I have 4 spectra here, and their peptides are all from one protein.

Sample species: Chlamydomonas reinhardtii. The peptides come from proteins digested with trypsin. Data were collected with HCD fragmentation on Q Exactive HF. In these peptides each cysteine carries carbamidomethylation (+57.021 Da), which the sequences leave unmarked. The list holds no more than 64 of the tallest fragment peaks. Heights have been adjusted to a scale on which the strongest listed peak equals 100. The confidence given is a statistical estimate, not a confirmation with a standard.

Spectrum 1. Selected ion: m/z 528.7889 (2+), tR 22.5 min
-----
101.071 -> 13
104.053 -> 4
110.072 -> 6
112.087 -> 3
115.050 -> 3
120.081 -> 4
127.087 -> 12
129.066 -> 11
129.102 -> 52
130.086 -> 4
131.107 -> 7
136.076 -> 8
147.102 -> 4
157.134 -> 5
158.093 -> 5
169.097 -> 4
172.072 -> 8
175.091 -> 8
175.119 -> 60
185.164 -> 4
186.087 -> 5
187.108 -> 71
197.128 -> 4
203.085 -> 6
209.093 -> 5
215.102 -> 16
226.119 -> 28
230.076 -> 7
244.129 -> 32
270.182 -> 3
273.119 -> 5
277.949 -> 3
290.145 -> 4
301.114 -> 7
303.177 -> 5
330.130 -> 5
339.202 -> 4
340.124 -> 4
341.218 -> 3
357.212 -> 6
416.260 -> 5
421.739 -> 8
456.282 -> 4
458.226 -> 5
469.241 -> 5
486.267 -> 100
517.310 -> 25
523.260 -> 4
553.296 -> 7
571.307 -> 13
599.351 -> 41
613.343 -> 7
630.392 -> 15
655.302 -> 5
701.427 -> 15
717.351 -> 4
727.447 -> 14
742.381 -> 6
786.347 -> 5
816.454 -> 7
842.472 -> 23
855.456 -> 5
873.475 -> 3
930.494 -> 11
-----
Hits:
- DVDKLPVDR, 99%
Peaks accounted for:
mz,ion
486.27,y4+
187.11,a2+
175.12,y1+
599.35,y5+
244.13,internal-DK
842.47,y7+
215.10,b2+
727.45,y6+
571.31,b5+
421.74,y7++
553.30,b5-H2O+
357.21,internal-DKL
469.24,y4-NH3+
158.09,y1-NH3+
458.23,b4+
273.12,y2-NH3+
330.13,b3+
197.13,internal-PV
290.15,y2+
456.28,internal-VDKL
112.09,immonium R-NH3
Further peaks fit a co-eluting peptide: GAGGDAITLQR, charge 2, m/z 529.78; its peaks: b2+ 129.07, b3+ 186.09, y2+ 303.18, y3+ 416.26, y4+ 517.31, y5+ 630.39, y6+ 701.43, y7+ 816.45, y8+ 873.48, y9+ 930.49

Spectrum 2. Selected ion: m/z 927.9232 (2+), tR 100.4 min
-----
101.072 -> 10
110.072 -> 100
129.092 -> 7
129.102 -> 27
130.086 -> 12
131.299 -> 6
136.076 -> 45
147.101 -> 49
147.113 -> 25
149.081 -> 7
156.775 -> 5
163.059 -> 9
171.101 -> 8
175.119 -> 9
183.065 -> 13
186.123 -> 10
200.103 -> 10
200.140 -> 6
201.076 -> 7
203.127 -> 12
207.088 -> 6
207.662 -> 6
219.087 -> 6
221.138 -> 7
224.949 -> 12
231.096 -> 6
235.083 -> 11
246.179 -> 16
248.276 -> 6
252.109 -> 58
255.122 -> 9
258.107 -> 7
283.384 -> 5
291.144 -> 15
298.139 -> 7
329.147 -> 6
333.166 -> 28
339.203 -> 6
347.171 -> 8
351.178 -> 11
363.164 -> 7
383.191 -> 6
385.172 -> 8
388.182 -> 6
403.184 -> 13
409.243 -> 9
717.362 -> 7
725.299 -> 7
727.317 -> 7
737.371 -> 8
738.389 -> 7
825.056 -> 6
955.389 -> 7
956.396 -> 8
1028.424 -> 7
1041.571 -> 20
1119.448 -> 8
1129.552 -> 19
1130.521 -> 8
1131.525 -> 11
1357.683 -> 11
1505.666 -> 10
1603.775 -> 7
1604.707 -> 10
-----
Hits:
- HNVCDVTEYAQEYVK, 99%
Peaks accounted for:
mz,ion
110.07,immonium H
252.11,b2+
136.08,immonium Y
333.17,b3-H2O+
129.10,y1-H2O+
147.11,y1+
246.18,y2+
130.09,y1-NH3+
351.18,b3+
235.08,b2-NH3+
101.07,immonium Q
200.10,internal-AQ
409.24,y3+
956.40,b8+ isotope
737.37,y6+
1130.52,y9+
955.39,b8+
258.11,internal-QE
725.30,b6+
363.16,internal-YAQ
329.15,internal-AQE
231.10,internal-TE

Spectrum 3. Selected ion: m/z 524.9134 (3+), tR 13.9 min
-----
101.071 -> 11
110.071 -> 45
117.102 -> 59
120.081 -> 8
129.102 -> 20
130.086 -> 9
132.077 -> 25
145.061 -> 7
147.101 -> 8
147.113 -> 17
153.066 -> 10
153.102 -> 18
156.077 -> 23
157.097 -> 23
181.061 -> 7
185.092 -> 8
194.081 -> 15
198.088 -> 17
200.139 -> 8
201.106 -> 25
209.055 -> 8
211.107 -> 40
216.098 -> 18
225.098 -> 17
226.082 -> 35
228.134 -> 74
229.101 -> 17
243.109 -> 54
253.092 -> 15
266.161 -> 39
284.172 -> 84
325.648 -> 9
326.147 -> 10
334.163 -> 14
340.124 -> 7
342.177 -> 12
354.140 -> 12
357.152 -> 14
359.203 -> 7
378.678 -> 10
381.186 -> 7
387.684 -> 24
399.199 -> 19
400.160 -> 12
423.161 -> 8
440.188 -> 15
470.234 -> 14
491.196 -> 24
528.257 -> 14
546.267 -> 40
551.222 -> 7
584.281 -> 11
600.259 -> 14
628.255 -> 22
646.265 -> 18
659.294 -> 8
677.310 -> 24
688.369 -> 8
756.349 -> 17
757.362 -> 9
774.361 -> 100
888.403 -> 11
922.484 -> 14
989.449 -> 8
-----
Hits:
- VQNQNTNPMFDHK, 99%
Peaks accounted for:
mz,ion
774.36,y6+
284.17,y2+
228.13,b2+
243.11,internal-QN
110.07,immonium H
211.11,b2-NH3+
546.27,y4+
266.16,y2-H2O+
201.11,internal-PM-CO
677.31,y5+
387.68,y6++
491.20,internal-PMFD
628.26,internal-PMFDH
129.10,y1-H2O+
399.20,y3+
216.10,internal-NT
756.35,y6-H2O+
147.11,y1+
225.10,internal-DH-CO
198.09,internal-NT-H2O
229.10,internal-PM
253.09,internal-DH
470.23,b4+
528.26,y4-H2O+
357.15,internal-NQN
342.18,b3+
400.16,internal-FDH
101.07,immonium Q
888.40,y7+
584.28,b5+
378.68,y6-H2O++
130.09,y1-NH3+
989.45,y8+
200.14,a2+
120.08,immonium F
659.29,y5-H2O+
381.19,y3-H2O+

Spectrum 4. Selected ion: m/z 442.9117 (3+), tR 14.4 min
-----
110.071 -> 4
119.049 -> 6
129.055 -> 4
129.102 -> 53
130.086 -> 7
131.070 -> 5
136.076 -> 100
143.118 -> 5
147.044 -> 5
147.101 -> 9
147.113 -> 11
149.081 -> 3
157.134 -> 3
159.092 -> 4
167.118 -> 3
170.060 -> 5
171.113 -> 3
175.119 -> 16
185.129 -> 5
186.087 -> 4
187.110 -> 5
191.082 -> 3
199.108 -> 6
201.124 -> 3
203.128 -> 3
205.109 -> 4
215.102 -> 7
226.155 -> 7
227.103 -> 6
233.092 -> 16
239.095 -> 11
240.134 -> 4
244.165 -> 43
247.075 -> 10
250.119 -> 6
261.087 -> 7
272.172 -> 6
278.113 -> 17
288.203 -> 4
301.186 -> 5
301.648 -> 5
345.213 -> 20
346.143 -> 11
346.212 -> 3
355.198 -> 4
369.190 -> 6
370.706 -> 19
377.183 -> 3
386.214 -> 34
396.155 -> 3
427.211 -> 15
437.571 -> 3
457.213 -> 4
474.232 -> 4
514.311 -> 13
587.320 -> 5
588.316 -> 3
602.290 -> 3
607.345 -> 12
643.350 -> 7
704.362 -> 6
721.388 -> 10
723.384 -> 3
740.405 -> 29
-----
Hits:
- KMDVLPEKPNR, 99%
Peaks accounted for:
mz,ion
386.21,y3+
740.41,y6+
370.71,y6++
175.12,y1+
514.31,y4+
346.14,internal-MDV
643.35,y5+
369.19,y3-NH3+
587.32,b5+
474.23,b4+
457.21,b4-NH3+
355.20,internal-PEK
723.38,y6-NH3+

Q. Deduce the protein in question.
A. Flagellar associated protein (fap144, A8JG37).

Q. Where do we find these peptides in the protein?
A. KMDVLPEKPNR (41-51), DVDKLPVDR (78-86), VQNQNTNPMFDHK (103-115), HNVCDVTEYAQEYVK (116-130).

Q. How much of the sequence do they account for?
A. Covered: 48 of 144 residues = 33%.